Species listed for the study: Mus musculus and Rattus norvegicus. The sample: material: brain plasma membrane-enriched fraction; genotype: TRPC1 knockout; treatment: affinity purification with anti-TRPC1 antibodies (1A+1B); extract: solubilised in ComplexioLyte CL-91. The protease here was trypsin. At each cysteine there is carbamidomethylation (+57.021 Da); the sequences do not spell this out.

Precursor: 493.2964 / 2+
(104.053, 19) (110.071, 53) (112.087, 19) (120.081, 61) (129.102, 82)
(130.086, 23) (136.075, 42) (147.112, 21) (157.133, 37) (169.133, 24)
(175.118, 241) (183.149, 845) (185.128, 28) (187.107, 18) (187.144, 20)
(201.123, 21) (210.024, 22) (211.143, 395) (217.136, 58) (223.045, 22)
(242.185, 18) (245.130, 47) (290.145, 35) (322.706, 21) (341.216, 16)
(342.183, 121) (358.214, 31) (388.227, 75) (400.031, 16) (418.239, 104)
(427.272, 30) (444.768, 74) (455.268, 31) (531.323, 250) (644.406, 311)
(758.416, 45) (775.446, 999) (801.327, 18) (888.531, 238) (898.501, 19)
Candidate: PIMLLKDR, 99%
Mods: none | Elemental formula: C44H80N12O11S | Monoisotopic mass: 984.5790 Da | Matched intensity: 88% | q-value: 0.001 | Neutral mass: 984.578 Da | Stretches of unproven order: none
Ions assigned:
mz,ion
104.053,immonium M
112.087,immonium R-17
175.118,y1
183.149,a2
211.143,b2
217.136,internal-IM-28
242.185,internal-LK
245.130,internal-IM
290.145,y2
322.706,y5^2
342.183,b3
358.214,internal-IML
388.227,y6^2
418.239,y3
427.272,a4
444.768,y7^2
455.268,b4
531.323,y4
644.406,y5
758.416,y6-17
775.446,y6
888.531,y7